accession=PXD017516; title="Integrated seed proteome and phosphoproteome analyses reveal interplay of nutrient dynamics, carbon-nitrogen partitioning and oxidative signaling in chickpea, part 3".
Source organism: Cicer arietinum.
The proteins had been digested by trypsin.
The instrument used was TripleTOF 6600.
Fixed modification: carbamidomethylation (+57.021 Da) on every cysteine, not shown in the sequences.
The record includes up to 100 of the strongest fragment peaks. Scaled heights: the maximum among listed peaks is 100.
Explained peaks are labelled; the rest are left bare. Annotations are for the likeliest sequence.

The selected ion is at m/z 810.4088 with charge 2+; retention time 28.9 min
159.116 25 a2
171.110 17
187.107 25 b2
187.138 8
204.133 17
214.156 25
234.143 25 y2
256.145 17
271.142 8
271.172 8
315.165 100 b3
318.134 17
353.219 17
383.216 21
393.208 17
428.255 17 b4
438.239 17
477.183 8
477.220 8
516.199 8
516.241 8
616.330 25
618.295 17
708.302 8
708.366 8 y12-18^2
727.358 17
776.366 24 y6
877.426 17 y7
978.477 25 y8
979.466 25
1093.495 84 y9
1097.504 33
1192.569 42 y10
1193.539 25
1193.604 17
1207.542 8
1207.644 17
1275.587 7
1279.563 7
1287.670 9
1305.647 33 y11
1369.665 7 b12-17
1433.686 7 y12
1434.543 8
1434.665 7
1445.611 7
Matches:
1. SVQIVDTTCPWVSK	secure
Mods: only the fixed ones; Molecular formula: C71H114N18O23S; Mass error: +0.3 ppm; Matched intensity: 49%; Backbone bonds with an ion: 8 of 13; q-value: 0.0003; Protein match: 4-hydroxy-3-methylbut-2-enyl diphosphate reductase (LOC101489866, A0A1S2YN96); Protein positions: 187-200; Species: Cicer arietinum; Order not shown by the fragments: S1-V2, C9-V12, S13-K14